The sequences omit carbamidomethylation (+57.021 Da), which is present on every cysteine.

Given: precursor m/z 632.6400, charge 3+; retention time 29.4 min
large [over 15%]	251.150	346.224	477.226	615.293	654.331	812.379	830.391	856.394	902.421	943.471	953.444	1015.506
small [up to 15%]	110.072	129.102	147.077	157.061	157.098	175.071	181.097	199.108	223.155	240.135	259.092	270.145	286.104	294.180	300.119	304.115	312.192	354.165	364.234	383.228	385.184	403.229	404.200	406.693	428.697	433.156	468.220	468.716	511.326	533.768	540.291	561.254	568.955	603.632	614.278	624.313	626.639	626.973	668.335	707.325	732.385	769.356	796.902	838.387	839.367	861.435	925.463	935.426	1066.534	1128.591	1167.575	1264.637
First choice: SSEEKAPTLPSDNHRVE 99%
PTMs: none
Formula: C78H126N24O31
Precursor error: -2.1 ppm
Organism: Homo sapiens
Observed mass: 1894.898 Da
Stretches of unproven order: R15-E17
Interpreted peaks: 953.44 = y8; 477.23 = y8²⁺; 856.39 = y7; 830.39 = b8; 943.47 = b9; 812.38 = b8-H2O; 654.33 = y5; 769.36 = y6; 626.97 = prec-NH3³⁺; 732.39 = y13²⁺; 286.10 = b3-H2O; 668.34 = y12²⁺; 468.72 = y8-NH3²⁺; 614.28 = b6-H2O; 533.77 = y9²⁺; 181.10 = internal PT-H2O; 433.16 = b4; 175.07 = b2; 403.23 = y3; 540.29 = y4; 294.18 = internal PTL-H2O; 147.08 = a2; 468.22 = y8-H2O²⁺; 925.46 = b9-H2O; 935.43 = y8-H2O; 796.90 = y14²⁺; 861.44 = y15²⁺; 428.70 = y7²⁺; 626.64 = prec-H2O³⁺; 110.07 = H immonium; 304.12 = b3; 199.11 = internal PT; 1264.64 = y11; 603.63 = y16³⁺; 406.69 = b8-H2O²⁺; 300.12 = internal PSD; 270.15 = internal APT; 1167.58 = y10; 383.23 = internal APTL; 707.33 = internal PSDNHR; 838.39 = y7-H2O; 312.19 = internal PTL; 1066.53 = y9; 561.25 = b5; 157.06 = b2-H2O; 259.09 = internal EE; 839.37 = y7-NH3; 385.18 = y6²⁺

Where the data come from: Species of origin: Homo sapiens. Fragmentation = HCD.